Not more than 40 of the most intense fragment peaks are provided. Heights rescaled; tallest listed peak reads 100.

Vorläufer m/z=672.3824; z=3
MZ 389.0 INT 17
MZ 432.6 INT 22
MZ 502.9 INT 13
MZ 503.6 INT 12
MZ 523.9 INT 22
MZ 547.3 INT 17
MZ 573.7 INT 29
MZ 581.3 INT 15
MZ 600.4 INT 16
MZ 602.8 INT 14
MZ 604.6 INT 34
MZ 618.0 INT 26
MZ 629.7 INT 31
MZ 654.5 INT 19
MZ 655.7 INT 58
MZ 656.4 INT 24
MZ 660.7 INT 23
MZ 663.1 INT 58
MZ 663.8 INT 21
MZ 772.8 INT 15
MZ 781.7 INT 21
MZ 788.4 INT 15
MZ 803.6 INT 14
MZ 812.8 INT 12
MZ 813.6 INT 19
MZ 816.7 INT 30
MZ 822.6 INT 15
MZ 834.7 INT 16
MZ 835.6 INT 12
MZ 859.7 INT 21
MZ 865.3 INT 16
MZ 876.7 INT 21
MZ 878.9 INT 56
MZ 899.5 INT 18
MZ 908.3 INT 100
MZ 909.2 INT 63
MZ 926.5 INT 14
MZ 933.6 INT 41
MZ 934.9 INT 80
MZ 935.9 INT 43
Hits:
  VTPLSLGIETAGGVM[Oxidation]TVLIK: more likely than not
Marked peaks:
  908.3 y18(2+)
  878.9 b18(2+)
  933.6 y9
  573.7 y5
  618.0 y12(2+)
  859.7 y17(2+) or y8-NH3
  876.7 y8
  781.7 b8
  772.8 b16(2+)
  502.9 y10(2+)

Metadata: The sample under study is from Homo sapiens. Peptides were generated by digestion with trypsin. Instrument: LTQ Orbitrap Velos; fragmentation: CID. The fragment scans are low resolution (about ±0.5 m/z).